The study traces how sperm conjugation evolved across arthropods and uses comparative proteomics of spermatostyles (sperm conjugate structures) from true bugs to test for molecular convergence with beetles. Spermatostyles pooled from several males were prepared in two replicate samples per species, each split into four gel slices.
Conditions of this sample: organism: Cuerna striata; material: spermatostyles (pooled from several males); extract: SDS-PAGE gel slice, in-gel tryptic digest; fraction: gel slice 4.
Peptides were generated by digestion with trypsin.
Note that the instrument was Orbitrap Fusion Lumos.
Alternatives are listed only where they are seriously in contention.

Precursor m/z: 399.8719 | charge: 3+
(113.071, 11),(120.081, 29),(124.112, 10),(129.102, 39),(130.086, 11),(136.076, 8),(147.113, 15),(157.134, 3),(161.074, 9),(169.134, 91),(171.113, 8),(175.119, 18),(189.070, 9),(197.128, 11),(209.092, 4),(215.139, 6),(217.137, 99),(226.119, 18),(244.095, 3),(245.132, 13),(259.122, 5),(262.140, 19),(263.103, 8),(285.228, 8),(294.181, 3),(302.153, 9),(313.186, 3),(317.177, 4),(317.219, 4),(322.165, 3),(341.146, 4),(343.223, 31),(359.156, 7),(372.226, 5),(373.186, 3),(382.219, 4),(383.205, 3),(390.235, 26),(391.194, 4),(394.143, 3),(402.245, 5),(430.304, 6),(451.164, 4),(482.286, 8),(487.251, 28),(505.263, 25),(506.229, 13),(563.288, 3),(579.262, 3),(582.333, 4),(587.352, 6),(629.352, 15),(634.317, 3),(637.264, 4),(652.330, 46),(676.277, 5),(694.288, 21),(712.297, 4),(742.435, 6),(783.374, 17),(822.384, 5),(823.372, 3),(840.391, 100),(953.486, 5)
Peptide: LMIGMFDKDK
Confidence: 0.99
Share of listed intensity explained: 61%
Cleavages seen: 8 of 9
Source protein: EF-hand domain-containing protein (g.16952, A0A1B6EK53)
Position in protein: 11-20
Observed mass: 1196.594 Da
Residues the ladder does not order: L1-M2
Identified fragments:
147.113  y1
262.140  y2
390.235  y3
505.263  y4
652.330  y5
783.374  y6
840.391  y7
953.486  y8
245.132  b2
129.102  y1-H2O
130.086  y1-NH3
372.226  y3-H2O
487.251  y4-H2O
634.317  y5-H2O
822.384  y7-H2O
823.372  y7-NH3
217.137  a2
161.074  int(GM-CO)
171.113  int(IG)
189.070  int(GM)
263.103  int(FD)
302.153  int(MIG)
359.156  int(DKD)
394.143  int(MFD)
451.164  int(GMFD)
506.229  int(FDKD)
120.081  F immonium